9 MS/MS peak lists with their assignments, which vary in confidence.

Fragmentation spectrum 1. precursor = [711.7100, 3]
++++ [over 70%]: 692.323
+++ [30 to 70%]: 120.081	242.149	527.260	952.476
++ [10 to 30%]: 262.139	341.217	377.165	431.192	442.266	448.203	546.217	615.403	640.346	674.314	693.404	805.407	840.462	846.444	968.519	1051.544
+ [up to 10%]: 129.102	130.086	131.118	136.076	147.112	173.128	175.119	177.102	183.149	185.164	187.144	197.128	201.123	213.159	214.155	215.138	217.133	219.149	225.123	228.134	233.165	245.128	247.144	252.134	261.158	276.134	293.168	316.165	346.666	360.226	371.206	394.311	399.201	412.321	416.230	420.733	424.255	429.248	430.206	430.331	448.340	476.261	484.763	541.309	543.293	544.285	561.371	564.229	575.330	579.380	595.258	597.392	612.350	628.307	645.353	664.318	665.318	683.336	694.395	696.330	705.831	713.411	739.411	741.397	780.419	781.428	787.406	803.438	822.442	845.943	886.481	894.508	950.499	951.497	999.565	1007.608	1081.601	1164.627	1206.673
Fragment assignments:
  147.112 y1
  262.139 y2
  377.165 y3
  448.203 y4
  692.323 y6
  346.666 y6^2
  805.407 y7
  952.476 y8
  1051.544 y9
  1164.627 y10
  845.943 y15^2
  242.149 b2
  341.217 b3
  442.266 b4
  840.462 b8
  968.519 b9
  1081.601 b10
  129.102 y1-H2O
  130.086 y1-NH3
  674.314 y6-H2O
  225.123 b2-NH3
  424.255 b4-H2O
  822.442 b8-H2O
  950.499 b9-H2O
  951.497 b9-NH3
  214.155 a2
  173.128 internal VT-CO
  185.164 internal LV-CO
  201.123 internal VT
  213.159 internal LV
  217.133 internal PF-CO
  219.149 internal VF-CO
  228.134 internal QV
  233.165 internal FL-CO
  245.128 internal PF
  247.144 internal VF
  252.134 internal PPG
  261.158 internal FL
  276.134 internal FQ
  316.165 internal PFA
  360.226 internal LVF
  399.201 internal PPGF
  429.248 internal LPFA
  430.206 internal PGFQ
  431.192 internal PFAD
  527.260 internal PPGFQ
  543.293 internal PGFQL
  546.217 internal PFADD
  640.346 internal PPGFQL
  120.081 imm(F)
  846.444 y15^2 13C
Call: IQVTPPGFQLVFLPFADDK with an M+1 precursor (90%)
Modifications: none | Theoretical neutral mass: 2131.1354 Da | Precursor neutral mass: 2132.108 Da (M+1 peak) | Stretches of unproven order: I1-Q2, P5-F8, P14-F15

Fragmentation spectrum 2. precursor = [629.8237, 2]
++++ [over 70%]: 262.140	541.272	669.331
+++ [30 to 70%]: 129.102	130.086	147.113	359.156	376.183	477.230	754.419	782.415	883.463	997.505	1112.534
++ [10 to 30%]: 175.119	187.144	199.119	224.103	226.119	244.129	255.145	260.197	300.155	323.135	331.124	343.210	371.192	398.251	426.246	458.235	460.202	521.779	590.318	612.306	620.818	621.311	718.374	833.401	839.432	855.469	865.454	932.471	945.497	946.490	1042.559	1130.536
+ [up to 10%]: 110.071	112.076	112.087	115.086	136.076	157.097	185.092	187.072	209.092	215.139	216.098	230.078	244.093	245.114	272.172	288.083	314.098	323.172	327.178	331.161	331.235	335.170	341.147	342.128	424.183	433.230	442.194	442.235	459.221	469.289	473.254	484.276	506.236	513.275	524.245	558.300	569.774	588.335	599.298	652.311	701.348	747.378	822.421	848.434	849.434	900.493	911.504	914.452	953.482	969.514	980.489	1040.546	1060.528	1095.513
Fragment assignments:
  147.113 y1
  262.140 y2
  376.183 y3
  477.230 y4
  590.318 y5
  718.374 y6
  833.401 y7
  932.471 y8
  1060.528 y9
  199.119 b1
  327.178 b2
  426.246 b3
  541.272 b4
  669.331 b5
  335.170 b5^2
  782.415 b6
  883.463 b7
  442.235 b7^2
  997.505 b8
  1112.534 b9
  129.102 y1-H2O
  130.086 y1-NH3
  244.129 y2-H2O
  245.114 y2-NH3
  359.156 y3-NH3
  459.221 y4-H2O
  460.202 y4-NH3
  701.348 y6-NH3
  914.452 y8-H2O
  524.245 b4-NH3
  652.311 b5-NH3
  865.454 b7-H2O
  433.230 b7-H2O^2
  980.489 b8-NH3
  1095.513 b9-NH3
  398.251 a3
  513.275 a4
  754.419 a6
  855.469 a7
  969.514 a8
  620.818 precursor-H2O^2
  621.311 precursor-NH3^2
  187.144 internal LT-CO
  215.139 internal LT
  216.098 internal TN
  230.078 internal ND
  244.093 internal DQ
  331.124 internal TND
  112.087 imm(R-NH3)
Call: [+42.0106]-RQVDQLTNDK (99%)
Modifications: acetylation on the N-terminus | Theoretical neutral mass: 1257.6313 Da | Precursor neutral mass: 1257.633 Da | Stretches of unproven order: none

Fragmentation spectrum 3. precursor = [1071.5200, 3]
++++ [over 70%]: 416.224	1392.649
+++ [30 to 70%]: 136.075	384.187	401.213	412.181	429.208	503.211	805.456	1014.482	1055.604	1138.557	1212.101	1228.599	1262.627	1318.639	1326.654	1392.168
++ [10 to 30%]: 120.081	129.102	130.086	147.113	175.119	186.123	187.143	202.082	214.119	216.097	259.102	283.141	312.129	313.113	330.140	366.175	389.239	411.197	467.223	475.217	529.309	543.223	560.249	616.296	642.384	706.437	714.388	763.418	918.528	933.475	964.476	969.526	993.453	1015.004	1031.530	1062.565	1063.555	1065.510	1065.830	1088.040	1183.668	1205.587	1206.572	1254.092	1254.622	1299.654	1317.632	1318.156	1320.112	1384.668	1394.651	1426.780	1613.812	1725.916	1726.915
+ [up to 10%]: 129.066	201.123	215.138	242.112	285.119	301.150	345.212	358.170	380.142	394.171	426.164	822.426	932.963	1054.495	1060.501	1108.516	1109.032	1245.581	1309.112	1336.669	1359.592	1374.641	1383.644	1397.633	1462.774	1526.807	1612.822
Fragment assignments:
  147.113 y1
  389.239 y3
  822.426 y7
  1462.774 y12
  932.963 y16^2
  1088.040 y18^2
  1138.557 y19^2
  1212.101 y20^2
  1262.627 y21^2
  1326.654 y22^2
  1392.168 y23^2
  129.066 b2
  216.097 b3
  330.140 b4
  429.208 b5
  560.249 b6
  1060.501 b19^2
  129.102 y1-H2O
  130.086 y1-NH3
  1254.092 y21-NH3^2
  1317.632 y22-H2O^2
  1318.156 y22-NH3^2
  1383.644 y23-NH3^2
  312.129 b4-H2O
  313.113 b4-NH3
  411.197 b5-H2O
  412.181 b5-NH3
  543.223 b6-NH3
  1108.516 b20-H2O^2
  401.213 a5
  1065.510 precursor-NH3^3
  259.102 internal GSN
  283.141 internal SNV-H2O
  301.150 internal SNV
  358.170 internal GSNV
  120.081 imm(F)
  136.075 imm(Y)
Call: AGSNVMQTFTFYASEDKLENRGNYVLEK with an M+1 precursor (90%)
Modifications: none | Theoretical neutral mass: 3210.5292 Da | Precursor neutral mass: 3211.538 Da (M+1 peak) | Stretches of unproven order: A1-G2, F11-Y12, A13-D16, K17-E19, N20-R21, G22-V25, L26-E27

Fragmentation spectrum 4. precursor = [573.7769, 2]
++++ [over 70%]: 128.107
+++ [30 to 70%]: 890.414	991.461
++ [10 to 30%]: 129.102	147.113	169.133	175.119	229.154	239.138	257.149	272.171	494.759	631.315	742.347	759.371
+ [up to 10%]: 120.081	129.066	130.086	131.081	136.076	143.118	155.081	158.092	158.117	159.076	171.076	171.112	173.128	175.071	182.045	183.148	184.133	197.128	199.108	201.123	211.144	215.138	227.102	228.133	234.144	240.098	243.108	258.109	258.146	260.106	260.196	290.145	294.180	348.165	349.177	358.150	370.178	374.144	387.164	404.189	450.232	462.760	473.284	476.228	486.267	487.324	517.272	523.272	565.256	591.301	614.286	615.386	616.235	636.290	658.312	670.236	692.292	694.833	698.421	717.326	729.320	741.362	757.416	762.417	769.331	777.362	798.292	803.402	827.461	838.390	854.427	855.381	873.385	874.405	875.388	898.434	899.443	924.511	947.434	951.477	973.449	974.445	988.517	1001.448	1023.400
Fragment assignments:
  175.119 y1
  290.145 y2
  404.189 y3
  517.272 y4
  631.315 y5
  759.371 y6
  890.414 y7
  991.461 y8
  257.149 b2
  158.092 y1-NH3
  387.164 y3-NH3
  614.286 y5-NH3
  741.362 y6-H2O
  742.347 y6-NH3
  873.385 y7-NH3
  973.449 y8-H2O
  239.138 b2-H2O
  370.178 b3-H2O
  128.107 a1
  229.154 a2
  228.133 internal NL
  243.108 internal QN
  260.106 internal MQ
Call: [+42.0106]-ITMQNLNDR (45%); or [+42.0106]-LTMQNLNDR (45%)
Leucine and isoleucine cannot be told apart here.
Precursor neutral mass: 1145.539 Da

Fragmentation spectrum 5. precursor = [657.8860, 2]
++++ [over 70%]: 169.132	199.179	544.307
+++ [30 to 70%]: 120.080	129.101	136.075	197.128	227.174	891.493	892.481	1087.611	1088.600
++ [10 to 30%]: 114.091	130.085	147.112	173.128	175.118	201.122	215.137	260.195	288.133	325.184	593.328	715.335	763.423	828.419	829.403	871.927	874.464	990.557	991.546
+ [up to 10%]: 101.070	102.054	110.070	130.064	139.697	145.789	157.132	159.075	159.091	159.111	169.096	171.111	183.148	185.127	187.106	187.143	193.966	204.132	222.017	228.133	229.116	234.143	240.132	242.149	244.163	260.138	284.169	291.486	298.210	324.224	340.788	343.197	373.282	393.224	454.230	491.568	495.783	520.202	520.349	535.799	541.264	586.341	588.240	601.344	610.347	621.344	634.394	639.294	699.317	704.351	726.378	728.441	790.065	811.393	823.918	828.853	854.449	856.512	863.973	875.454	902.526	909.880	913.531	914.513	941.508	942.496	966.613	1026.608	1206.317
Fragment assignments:
  147.112 y1
  260.195 y2
  373.282 y3
  520.349 y4
  634.394 y5
  763.423 y6
  891.493 y7
  990.557 y8
  495.783 y8^2
  1087.611 y9
  544.307 y9^2
  227.174 b2
  324.224 b3
  941.508 b8
  129.101 y1-H2O
  130.085 y1-NH3
  874.464 y7-NH3
  535.799 y9-NH3^2
  199.179 a2
  325.184 internal PVQ
  454.230 internal PVQE
  715.335 internal PVQENF
  101.070 imm(Q)
  102.054 imm(E)
  120.080 imm(F)
Call: LLPVQENFLLK with an M+1 precursor (55%); or LLPVQ[+0.9840]ENFLLK (35%)
Either deamidation, or the instrument picked a heavier isotope.
Precursor neutral mass: 1313.757 Da (M+1 peak)

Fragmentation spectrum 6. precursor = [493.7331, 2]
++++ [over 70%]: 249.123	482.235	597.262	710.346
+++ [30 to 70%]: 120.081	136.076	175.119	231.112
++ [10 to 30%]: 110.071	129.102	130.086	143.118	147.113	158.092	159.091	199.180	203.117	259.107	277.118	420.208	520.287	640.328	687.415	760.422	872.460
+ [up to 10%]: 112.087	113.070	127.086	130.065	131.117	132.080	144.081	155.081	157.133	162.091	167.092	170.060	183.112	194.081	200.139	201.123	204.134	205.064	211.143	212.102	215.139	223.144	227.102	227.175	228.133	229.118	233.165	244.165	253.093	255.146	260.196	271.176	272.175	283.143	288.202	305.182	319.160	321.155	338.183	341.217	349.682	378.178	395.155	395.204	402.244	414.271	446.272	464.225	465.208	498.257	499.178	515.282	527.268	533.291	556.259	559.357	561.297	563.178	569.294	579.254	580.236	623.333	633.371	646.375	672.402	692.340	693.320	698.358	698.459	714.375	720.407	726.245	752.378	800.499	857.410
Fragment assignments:
  175.119 y1
  338.183 y2
  395.204 y3
  482.235 y4
  597.262 y5
  710.346 y6
  857.410 y7
  277.118 b2
  158.092 y1-NH3
  321.155 y2-NH3
  378.178 y3-NH3
  464.225 y4-H2O
  465.208 y4-NH3
  579.254 y5-H2O
  580.236 y5-NH3
  692.340 y6-H2O
  693.320 y6-NH3
  420.208 y7-H2O^2
  259.107 b2-H2O
  249.123 a2
  201.123 internal LD-CO
  229.118 internal LD
  112.087 imm(R-NH3)
  120.081 imm(F)
  136.076 imm(Y)
Call: [+42.0106]-SFLDSGYR (99%)
Modifications: acetylation on the N-terminus | Theoretical neutral mass: 985.4505 Da | Precursor neutral mass: 985.452 Da | Stretches of unproven order: none

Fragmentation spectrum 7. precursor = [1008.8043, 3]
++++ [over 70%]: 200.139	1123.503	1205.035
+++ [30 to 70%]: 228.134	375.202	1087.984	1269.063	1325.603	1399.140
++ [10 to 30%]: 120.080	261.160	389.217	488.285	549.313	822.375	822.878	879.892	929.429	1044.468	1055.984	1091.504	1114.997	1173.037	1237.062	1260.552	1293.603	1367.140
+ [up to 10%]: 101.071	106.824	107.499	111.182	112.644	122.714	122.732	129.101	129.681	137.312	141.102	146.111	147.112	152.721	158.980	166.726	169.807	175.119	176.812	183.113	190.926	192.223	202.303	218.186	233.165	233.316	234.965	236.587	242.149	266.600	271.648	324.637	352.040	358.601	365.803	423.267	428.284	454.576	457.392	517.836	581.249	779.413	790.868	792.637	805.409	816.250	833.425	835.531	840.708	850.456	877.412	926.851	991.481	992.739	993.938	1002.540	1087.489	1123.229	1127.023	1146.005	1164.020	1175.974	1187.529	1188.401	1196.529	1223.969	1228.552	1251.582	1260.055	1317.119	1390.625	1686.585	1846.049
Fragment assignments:
  175.119 y1
  549.313 y4
  991.481 y8
  822.375 y13^2
  879.892 y14^2
  929.429 y15^2
  993.938 y16^2
  1044.468 y17^2
  1087.984 y18^2
  1123.503 y19^2
  1205.035 y20^2
  1269.063 y21^2
  1325.603 y22^2
  1399.140 y23^2
  228.134 b2
  375.202 b3
  488.285 b4
  779.413 b6
  1055.984 y18-CH4SO^2
  1091.504 y19-CH4SO^2
  1114.997 y19-NH3^2
  1173.037 y20-CH4SO^2
  1196.529 y20-NH3^2
  1237.062 y21-CH4SO^2
  1260.055 y21-H2O^2
  1260.552 y21-NH3^2
  1293.603 y22-CH4SO^2
  1367.140 y23-CH4SO^2
  1390.625 y23-NH3^2
  833.425 b7-NH3
  200.139 a2
  233.165 internal IF-CO
  242.149 internal LQ
  261.160 internal IF
  389.217 internal FLQ
  101.071 imm(Q)
  120.080 imm(F)
  822.878 y13^2 13C
Call: NIFLQYASTEVDGERYM[+15.9949]TPEDFVQR (99%)
Modifications: oxidation on M17 | Theoretical neutral mass: 3023.3971 Da | Precursor neutral mass: 3023.391 Da | Stretches of unproven order: N1-I2, G13-M17, T18-D21, F22-Q24

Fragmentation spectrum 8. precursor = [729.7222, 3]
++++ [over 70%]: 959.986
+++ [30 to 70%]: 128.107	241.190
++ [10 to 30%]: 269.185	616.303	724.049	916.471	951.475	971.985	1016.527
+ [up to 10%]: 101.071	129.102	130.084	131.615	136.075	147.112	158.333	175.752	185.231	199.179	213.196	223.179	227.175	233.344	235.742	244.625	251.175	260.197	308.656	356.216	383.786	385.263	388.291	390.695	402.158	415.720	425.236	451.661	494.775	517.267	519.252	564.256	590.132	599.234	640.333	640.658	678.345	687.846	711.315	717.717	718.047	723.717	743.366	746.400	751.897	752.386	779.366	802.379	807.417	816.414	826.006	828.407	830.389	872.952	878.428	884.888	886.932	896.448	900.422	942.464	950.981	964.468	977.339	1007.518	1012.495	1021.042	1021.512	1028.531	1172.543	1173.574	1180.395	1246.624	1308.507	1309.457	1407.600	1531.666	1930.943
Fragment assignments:
  147.112 y1
  260.197 y2
  388.291 y3
  746.400 y7
  494.775 y9^2
  1246.624 y11
  751.897 y13^2
  816.414 y14^2
  872.952 y15^2
  916.471 y16^2
  959.986 y17^2
  1016.527 y18^2
  269.185 b2
  356.216 b3
  900.422 b16^2
  964.468 b17^2
  129.102 y1-H2O
  130.084 y1-NH3
  743.366 y13-NH3^2
  807.417 y14-H2O^2
  950.981 y17-H2O^2
  951.475 y17-NH3^2
  1007.518 y18-H2O^2
  251.175 b2-H2O
  425.236 b4-H2O
  1012.495 b18-NH3^2
  128.107 a1
  241.190 a2
  723.717 precursor-H2O^3
  724.049 precursor-NH3^3
  101.071 imm(Q)
Call: [+42.0106]-IISSIEQKEENKGGEDKLK (99%)
Modifications: acetylation on the N-terminus | Theoretical neutral mass: 2186.1430 Da | Precursor neutral mass: 2186.145 Da | Stretches of unproven order: Q7-K8, N11-K12, G13-D16

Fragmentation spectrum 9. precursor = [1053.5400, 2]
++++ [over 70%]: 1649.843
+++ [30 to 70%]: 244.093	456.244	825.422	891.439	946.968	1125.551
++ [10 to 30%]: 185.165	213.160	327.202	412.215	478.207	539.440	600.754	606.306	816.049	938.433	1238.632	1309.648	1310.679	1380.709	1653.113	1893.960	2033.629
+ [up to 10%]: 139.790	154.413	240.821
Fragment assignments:
  478.207 y4
  606.306 y5
  891.439 y8
  1125.551 y10
  1238.632 y11
  1309.648 y12
  1380.709 y13
  1649.843 y16
  825.422 y16^2
  946.968 y18^2
  213.160 b2
  327.202 b3
  456.244 b4
  185.165 a2
  244.093 internal NE
  412.215 internal PTAAA
Call: VINEPTAAALAYGLDKSEDK with an M+1 precursor (90%)
Modifications: none | Theoretical neutral mass: 2104.0688 Da | Precursor neutral mass: 2105.065 Da (M+1 peak) | Stretches of unproven order: V1-I2, P5-A7, A11-Y12, G13-D15, S17-K20

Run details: The analysed material came from Homo sapiens. Peptides were produced with trypsin as the protease. Precursor fragmentation: HCD.